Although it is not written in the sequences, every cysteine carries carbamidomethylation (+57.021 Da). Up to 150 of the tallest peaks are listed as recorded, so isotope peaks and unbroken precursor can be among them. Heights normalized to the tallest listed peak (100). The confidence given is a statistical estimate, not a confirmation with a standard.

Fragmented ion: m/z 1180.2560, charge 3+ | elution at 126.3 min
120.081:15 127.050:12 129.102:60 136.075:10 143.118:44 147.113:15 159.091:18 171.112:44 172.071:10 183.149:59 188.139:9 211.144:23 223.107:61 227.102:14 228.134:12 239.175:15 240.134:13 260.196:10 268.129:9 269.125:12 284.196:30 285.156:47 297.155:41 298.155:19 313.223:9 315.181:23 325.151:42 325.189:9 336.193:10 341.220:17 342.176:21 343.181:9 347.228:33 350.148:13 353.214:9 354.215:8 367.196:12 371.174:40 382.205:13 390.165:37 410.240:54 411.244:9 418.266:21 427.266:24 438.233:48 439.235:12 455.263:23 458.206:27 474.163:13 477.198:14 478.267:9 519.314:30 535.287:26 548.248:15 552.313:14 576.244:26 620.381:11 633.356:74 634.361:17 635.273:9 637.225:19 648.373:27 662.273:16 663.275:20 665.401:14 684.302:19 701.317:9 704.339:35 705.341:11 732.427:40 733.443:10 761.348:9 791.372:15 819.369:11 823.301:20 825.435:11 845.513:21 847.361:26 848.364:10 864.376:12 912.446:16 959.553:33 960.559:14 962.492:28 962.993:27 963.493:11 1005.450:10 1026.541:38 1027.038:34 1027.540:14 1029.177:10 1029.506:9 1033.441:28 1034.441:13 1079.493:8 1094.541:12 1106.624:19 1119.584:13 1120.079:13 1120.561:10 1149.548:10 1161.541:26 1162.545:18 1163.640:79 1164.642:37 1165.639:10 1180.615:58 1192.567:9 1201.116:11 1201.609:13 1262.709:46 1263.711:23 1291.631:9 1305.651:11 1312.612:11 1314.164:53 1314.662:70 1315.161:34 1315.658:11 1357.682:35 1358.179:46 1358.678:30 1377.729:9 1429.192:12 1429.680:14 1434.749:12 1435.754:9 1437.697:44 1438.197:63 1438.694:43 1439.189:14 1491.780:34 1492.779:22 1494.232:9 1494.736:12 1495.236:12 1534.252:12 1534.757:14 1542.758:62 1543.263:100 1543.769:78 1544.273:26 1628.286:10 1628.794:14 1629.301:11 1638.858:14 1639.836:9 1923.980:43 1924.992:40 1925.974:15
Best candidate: GLLGNPICSPEYWKPSTFGGDVGFNLVNTASLK
Conf.: near certain
Could also be: none found
Mods: only the fixed ones | Formula: C161H244N40O48S | Calculated mass: 3537.7602 Da | Error: -4.0 ppm | Protein: Prostaglandin G/H synthase 1 (Ptgs1, P22437) | Residues: 535-567 | Stretches of unproven order: G1-L2, P10-E11, P15-T17
Identified fragments: y1 147.113; y2 260.196; y3 347.228; y4 418.266; y5 519.314; y6 633.356; y7 732.427; y8 845.513; y9 959.553; y10 1106.624; y11 1163.640; y12 1262.709; y13 1377.729; y14 1434.749; y15 1491.780; y16 1638.858; y19 1923.980; y19++ 962.492; y20++ 1026.541; y21++ 1119.584; y22++ 1201.116; y24++ 1314.164; y25++ 1357.682; y26++ 1437.697; y27++ 1494.232; y28++ 1542.758; y30++ 1628.286; b2 171.112; b3 284.196; b4 341.220; b5 455.263; b6 552.313; b7 665.401; b8 825.435; y1-H2O 129.102; y24-NH3++ 1305.651; y26-NH3++ 1429.192; b5-NH3 438.233; b6-NH3 535.287; b7-NH3 648.373; a2 143.118; a4 313.223; a5 427.266; int(GN) 172.071; int(PI-CO) 183.149; int(PI) 211.144; int(PE) 227.102; int(NL) 228.134; int(GNP) 269.125; int(LGN) 285.156; int(WK) 315.181; int(NPI) 325.189; int(YW) 350.148; int(PIC) 371.174; int(PEY) 390.165; int(PICS) 458.206; int(CSPE) 474.163; int(SPEY) 477.198; int(PEYW) 576.244; int(PICSPE) 684.302; int(PEYWK) 704.339; immonium F 120.081; immonium Y 136.075; immonium W 159.091; b5-NH3 iso1 439.235; y6 iso1 634.361; int(PEYWK) iso1 705.341; y9 iso1 960.559; y19++ iso1 962.993; y19++ iso2 963.493; y20++ iso1 1027.038; y20++ iso2 1027.540; y21++ iso1 1120.079; y11 iso1 1164.642; y11 iso2 1165.639; y22++ iso1 1201.609; y12 iso1 1263.711; y24++ iso1 1314.662; y24++ iso2 1315.161; y24++ iso3 1315.658; y25++ iso1 1358.179; y25++ iso2 1358.678; y14 iso1 1435.754; y26++ iso1 1438.197; y26++ iso2 1438.694; y26++ iso3 1439.189; y15 iso1 1492.779; y27++ iso1 1494.736; y27++ iso2 1495.236; y28++ iso1 1543.263; y28++ iso2 1543.769; y28++ iso3 1544.273; y30++ iso1 1628.794; y30++ iso2 1629.301; y19 iso1 1924.992

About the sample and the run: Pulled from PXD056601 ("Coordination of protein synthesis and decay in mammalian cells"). Material from Mus musculus was analysed. The protease used was trypsin. Instrument: Orbitrap Exploris 480; fragmentation: HCD.